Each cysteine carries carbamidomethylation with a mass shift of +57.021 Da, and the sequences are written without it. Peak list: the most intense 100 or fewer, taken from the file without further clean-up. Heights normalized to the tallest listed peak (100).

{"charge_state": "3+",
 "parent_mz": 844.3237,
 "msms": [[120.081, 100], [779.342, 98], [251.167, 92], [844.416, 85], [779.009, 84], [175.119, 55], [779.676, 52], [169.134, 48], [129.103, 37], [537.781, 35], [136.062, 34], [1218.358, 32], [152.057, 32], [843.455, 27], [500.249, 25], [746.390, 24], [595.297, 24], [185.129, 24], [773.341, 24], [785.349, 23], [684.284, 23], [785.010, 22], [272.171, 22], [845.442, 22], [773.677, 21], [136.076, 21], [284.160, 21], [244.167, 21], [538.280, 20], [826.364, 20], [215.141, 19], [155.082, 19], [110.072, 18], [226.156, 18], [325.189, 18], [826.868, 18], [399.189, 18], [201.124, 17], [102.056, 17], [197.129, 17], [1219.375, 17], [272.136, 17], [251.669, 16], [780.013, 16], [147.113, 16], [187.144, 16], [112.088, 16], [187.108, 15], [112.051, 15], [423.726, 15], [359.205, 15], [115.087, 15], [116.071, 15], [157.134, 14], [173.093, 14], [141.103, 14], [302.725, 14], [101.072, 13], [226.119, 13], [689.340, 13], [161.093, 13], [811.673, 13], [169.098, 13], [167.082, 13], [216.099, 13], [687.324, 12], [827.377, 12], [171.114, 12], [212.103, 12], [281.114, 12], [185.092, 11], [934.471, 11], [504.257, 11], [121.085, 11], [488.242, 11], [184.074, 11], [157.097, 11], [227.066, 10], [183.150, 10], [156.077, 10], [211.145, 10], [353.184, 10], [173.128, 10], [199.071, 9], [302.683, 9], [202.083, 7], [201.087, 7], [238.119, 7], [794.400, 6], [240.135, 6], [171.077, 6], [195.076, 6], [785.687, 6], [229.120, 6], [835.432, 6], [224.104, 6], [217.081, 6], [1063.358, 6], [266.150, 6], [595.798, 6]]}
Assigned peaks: 175.119 is y1 | 251.167 is y4^2 | 359.205 is y6^2 | 423.726 is y7^2 | 537.781 is y9^2 | 595.297 is y10^2 | 272.136 is b2 | 500.249 is b4 | 687.324 is y12-98^2 | 826.364 is y14-98^2 | 1063.358 is b17-18^2 | 811.673 is p-98^3 | 102.056 is immonium E | 112.088 is immonium R-17 | 136.076 is immonium Y | 251.669 is y4^2 iso1 | 538.280 is y9^2 iso1 | 595.798 is y10^2 iso1 | 826.868 is y14-98^2 iso1 | 827.377 is y14-98^2 iso2
Proposed peptides:
* RDLDS(+79.97)DYDS(+79.97)DDVEETDIGRR	0.98
Formula: C94H149N29O49P2
Precursor error: -1.6 ppm
Explained intensity: 23%

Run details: Sample: Neurospora crassa. Conditions of this sample: strain: FGSC 2489; genotype: wild type; medium: Vogel's salts, pre-grown on 2% sucrose; treatment: cellobiose; dose: 0.5%; time: 2 minute; extract: IMAC phosphopeptide enrichment. MS used: Q Exactive.